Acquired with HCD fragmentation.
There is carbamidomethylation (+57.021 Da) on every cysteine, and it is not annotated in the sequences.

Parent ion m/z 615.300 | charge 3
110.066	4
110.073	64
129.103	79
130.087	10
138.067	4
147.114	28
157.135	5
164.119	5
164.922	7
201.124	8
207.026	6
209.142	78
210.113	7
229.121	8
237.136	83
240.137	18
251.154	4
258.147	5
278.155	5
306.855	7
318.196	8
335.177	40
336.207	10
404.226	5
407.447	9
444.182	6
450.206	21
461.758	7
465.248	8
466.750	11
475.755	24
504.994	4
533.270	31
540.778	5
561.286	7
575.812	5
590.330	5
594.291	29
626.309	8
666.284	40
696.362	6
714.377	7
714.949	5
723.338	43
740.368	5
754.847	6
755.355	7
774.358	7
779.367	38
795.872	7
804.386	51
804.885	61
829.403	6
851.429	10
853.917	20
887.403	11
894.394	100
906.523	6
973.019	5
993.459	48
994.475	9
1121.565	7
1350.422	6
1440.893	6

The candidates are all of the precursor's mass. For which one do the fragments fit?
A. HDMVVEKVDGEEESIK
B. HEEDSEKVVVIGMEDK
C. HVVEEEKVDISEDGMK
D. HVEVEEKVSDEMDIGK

C
Matched fragment ions of the b and y series: 2 for A, 2 for B, 22 for C and 13 for D.

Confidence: 99%
Interpreted peaks: 894.394: y8, 237.136: b2, 129.103: y1-H2O, 209.142: a2, 110.073: H immonium, 804.885: y14²⁺ M+1, 804.386: y14²⁺, 993.459: y9, 723.338: b6, 335.177: y3, 666.284: y6, 779.367: y7, 533.270: b9²⁺, 594.291: b5, 147.114: y1, 475.755: b8²⁺, 450.206: y4, 853.917: y15²⁺, 240.137: int EK-H2O, 466.750: b8-H2O²⁺, 130.087: y1-NH3, 851.429: b7, 336.207: b3, 465.248: b4, 201.124: int IS, 318.196: b3-H2O, 229.121: int VE, 795.872: y14-NH3²⁺, 1121.565: y10, 755.355: b13²⁺, 561.286: y10²⁺, 754.847: y13²⁺, 258.147: int EK, 278.155: y2, 110.066: b2-H2O²⁺